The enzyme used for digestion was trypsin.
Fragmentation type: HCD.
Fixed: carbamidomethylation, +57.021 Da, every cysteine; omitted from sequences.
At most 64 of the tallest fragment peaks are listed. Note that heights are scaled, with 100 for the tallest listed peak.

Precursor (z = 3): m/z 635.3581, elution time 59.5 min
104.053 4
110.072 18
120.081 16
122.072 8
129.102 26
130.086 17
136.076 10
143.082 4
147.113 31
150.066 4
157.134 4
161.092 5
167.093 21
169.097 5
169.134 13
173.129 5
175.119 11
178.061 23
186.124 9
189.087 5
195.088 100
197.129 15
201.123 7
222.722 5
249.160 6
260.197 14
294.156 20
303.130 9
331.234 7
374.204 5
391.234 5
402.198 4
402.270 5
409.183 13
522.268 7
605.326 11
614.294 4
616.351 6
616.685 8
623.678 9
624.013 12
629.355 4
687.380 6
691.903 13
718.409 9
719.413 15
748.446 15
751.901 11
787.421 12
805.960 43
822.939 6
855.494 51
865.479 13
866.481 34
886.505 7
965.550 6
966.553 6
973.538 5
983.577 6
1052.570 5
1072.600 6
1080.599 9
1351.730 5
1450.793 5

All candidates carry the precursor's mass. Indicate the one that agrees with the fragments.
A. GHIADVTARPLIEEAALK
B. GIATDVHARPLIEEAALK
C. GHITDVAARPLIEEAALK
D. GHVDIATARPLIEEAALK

D. Tally of matched b and y ions: 11 for A, 9 for B, 11 for C and 17 for D.

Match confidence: 0.99
What each peak is: {"b2": 195.088, "y16^2+": 855.494, "y15^2+": 805.960, "y1": 147.113, "y1-H2O": 129.102, "a2": 167.093, "b3": 294.156, "imm H": 110.072, "y1-NH3": 130.086, "y14^2+": 748.446, "y2": 260.197, "b4": 409.183, "y13^2+": 691.903, "b15^2+": 787.421, "b14^2+": 751.901, "y17^3+ isotope": 616.685, "y3": 331.234, "b5": 522.268, "y9-NH3": 966.553, "b16^2+": 822.939, "y9": 983.577, "y17^3+": 616.351, "b13^2+": 687.380, "y4": 402.270, "parent-H2O^3+": 629.355, "internal AA": 143.082}
Probable co-eluting peptide: TSNVFLTDTIR (2+, m/z 633.84): y1 175.119, b2 189.087, b3 303.130, b4 402.198, y5 605.326, y6 718.409, y7 865.479